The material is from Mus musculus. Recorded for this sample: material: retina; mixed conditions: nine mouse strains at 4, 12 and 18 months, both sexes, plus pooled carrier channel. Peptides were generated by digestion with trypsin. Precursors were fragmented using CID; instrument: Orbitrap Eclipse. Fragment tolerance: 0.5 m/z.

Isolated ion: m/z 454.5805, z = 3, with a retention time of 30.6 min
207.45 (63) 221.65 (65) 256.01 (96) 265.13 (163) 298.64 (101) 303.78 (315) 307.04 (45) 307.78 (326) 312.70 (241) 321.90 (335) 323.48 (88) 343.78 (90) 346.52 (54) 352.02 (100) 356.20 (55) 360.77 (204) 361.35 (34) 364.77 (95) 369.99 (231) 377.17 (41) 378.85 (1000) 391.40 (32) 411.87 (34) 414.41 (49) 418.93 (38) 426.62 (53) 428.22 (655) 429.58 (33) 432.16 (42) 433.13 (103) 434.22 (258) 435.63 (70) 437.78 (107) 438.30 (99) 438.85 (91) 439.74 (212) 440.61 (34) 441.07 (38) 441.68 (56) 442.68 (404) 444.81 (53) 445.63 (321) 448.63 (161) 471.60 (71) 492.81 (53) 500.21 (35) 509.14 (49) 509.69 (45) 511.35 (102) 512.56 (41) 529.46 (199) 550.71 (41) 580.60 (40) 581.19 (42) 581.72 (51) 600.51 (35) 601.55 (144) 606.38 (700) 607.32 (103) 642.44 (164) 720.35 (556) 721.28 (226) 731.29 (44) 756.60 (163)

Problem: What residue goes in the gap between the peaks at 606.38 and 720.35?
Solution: With a residue mass of 114.04, asparagine (N) matches the gap of 113.97.

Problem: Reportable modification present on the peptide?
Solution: Yes, it has a TMTpro tag on the N-terminus.

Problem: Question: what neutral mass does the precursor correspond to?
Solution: 1360.720 Da [(m/z − 1.00728) × 3].

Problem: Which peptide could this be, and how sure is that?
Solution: (tmtpro)-HSINPYGNR (near certain, 98%)

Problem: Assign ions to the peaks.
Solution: 378.85 is b4(2+); 606.38 is y5; 720.35 is y6; 321.90 is b3(2+); 303.78 is y5(2+); 369.99 is b4-H2O(2+); 721.28 is y6 M+1; 360.77 is y6(2+); 529.46 is b2; 642.44 is b3; 756.60 is b4; 607.32 is y5 M+1; 511.35 is b2-H2O; 414.41 is a1

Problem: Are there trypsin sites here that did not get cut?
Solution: Missed cleavages: none.

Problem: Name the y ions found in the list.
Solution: y5 and y6.